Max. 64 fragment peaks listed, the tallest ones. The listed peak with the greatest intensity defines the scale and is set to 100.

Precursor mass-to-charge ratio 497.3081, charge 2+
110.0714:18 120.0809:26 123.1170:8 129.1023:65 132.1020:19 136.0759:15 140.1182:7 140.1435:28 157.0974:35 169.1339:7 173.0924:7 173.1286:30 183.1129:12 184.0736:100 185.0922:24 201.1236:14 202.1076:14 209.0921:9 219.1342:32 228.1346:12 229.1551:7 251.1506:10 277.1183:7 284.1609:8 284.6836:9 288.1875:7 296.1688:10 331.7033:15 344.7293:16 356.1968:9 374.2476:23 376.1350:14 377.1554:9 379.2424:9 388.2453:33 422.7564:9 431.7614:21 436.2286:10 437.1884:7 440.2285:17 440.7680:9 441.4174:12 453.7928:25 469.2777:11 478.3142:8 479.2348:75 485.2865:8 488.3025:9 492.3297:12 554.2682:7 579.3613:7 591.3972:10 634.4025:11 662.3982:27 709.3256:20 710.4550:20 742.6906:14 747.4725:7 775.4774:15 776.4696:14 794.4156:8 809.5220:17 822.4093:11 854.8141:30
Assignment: SPVKLHLSL
ID confidence: very high
Chemical formula: C46H80N12O12
Precursor mass error: -0.2 ppm
Backbone bonds with an ion: 7 of 8
Taxon: Homo sapiens
Order taken from the database: K4-L5
Fragment ions:
110.07,H immonium
132.10,y1
157.10,a2
185.09,b2
201.12,y2-H2O
219.13,y2
284.16,b3
331.70,b6^2
379.24,b7-H2O^2
388.25,b7^2
422.76,b8-H2O^2
431.76,b8^2
453.79,y8^2
469.28,y4
478.31,int(VKLH)
488.30,precursor-H2O^2
492.33,int(KLHL)
634.40,a6
662.40,b6
710.46,y6
775.48,b7
809.52,y7

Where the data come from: Sample organism: Homo sapiens. Tumor tissue or ascites cells lysed in detergent buffer, precleared on Protein A-Sepharose, HLA class I-peptide complexes immunoaffinity-enriched, peptides eluted with 1% TFA and C18 stage-tip purified; LC-MS/MS on Orbitrap Eclipse, searched against RNA-seq-derived noncoding database. Recorded for this sample: clinical group: metastatic ovarian cancer; extract: HLA class I immunopeptidome. No protease was used to prepare these peptides. MS/MS on Orbitrap Eclipse, fragmentation by HCD.